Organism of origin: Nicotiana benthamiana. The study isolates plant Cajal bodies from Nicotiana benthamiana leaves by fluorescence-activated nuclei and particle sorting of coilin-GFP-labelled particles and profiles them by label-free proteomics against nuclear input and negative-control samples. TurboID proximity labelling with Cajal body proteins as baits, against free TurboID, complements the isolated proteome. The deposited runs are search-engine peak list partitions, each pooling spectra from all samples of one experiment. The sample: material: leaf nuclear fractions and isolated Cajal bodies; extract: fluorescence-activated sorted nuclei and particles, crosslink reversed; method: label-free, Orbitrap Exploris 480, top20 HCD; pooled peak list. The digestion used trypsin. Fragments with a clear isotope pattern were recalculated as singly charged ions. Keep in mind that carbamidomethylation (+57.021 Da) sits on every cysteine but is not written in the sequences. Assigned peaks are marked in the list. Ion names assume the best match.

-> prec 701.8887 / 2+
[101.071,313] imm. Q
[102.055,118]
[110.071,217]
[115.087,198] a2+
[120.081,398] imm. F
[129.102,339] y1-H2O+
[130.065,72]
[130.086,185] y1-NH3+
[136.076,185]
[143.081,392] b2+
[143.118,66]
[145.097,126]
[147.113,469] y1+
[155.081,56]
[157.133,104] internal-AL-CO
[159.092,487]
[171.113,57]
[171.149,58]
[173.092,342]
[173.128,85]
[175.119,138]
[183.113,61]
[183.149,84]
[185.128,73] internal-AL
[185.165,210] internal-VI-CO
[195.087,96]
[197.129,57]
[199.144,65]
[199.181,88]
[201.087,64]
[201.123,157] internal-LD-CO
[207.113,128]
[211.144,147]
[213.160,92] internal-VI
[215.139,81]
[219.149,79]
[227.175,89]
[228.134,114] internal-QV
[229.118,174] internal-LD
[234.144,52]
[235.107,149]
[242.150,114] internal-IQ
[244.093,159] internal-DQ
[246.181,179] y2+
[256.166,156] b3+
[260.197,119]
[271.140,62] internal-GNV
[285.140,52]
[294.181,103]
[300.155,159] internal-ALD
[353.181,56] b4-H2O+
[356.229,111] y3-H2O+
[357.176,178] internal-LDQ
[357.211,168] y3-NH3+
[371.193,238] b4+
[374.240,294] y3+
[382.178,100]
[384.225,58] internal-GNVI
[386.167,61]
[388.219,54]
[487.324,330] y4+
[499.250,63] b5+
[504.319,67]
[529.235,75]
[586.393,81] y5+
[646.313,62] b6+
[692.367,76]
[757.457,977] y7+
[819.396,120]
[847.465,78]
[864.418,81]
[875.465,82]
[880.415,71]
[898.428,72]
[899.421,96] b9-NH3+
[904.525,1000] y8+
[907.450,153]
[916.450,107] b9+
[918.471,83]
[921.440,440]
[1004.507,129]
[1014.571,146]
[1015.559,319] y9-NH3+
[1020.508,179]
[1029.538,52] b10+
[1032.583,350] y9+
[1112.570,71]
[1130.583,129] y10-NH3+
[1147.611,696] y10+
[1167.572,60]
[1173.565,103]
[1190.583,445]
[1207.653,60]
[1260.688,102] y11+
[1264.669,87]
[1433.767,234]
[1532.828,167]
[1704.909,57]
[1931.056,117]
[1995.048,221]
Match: AALDQFGNVIQVK (near certain)
PTMs: none
Molecular formula: C63H103N17O19
Calculated monoisotopic mass: 1401.7616 Da
Intensity explained: 57%
Observed mass: 1401.763 Da
Order not fixed by the main ion series: G7-N8